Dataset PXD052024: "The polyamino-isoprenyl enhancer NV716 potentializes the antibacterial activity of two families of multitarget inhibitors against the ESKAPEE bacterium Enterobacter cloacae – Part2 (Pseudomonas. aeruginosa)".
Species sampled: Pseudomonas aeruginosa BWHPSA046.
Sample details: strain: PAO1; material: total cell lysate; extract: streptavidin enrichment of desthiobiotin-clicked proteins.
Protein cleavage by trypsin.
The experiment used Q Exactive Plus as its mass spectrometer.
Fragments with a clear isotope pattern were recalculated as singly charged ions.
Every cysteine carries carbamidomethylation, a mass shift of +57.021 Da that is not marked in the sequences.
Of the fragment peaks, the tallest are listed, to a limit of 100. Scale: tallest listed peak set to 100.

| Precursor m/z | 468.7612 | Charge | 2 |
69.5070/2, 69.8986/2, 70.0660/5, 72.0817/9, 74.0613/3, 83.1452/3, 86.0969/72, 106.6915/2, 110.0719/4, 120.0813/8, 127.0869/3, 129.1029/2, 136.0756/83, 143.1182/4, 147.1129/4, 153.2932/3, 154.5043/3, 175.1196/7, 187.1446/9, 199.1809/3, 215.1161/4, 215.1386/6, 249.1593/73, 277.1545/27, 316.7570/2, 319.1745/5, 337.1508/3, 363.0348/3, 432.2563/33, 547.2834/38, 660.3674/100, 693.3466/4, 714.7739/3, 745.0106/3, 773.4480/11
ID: unassigned
Precursor neutral mass: 935.508 Da